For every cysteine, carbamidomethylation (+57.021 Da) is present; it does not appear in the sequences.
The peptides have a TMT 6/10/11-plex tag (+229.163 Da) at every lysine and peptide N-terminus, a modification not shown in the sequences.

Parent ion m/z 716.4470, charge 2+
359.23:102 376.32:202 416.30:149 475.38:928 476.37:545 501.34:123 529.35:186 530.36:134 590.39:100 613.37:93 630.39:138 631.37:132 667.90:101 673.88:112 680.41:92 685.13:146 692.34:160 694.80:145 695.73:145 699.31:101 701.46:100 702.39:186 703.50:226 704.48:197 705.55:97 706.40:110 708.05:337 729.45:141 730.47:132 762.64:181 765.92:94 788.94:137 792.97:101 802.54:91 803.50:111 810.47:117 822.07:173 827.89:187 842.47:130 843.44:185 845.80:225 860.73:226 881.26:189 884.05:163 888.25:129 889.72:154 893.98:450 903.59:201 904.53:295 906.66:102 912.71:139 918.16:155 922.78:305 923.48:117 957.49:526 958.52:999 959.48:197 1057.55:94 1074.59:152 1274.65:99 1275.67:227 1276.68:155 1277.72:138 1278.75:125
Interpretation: EGITVIDVK
Match probability: 99%
PTMs: only the fixed ones
Chemical formula: C59[13C]8H116N12[15N]2O19
Monoisotopic mass: 1430.8750 Da
Intensity explained: 26%
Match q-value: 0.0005
Taxon: Homo sapiens
Neutral mass: 1430.879 Da
Residues whose order the peaks leave open: none
Peak labels:
- 359.23: b1
- 376.32: y1
- 416.30: b2
- 475.38: y2
- 501.34: a3
- 529.35: b3
- 590.39: y3
- 630.39: b4
- 703.50: y4
- 729.45: b5
- 802.54: y5
- 842.47: b6
- 903.59: y6
- 957.49: b7

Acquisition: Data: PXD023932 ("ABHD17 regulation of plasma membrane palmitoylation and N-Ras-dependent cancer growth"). The sample was taken from Homo sapiens. The protease here was trypsin. Frag. method: CID. Low-resolution MS/MS; allow 0.5 m/z on fragment masses.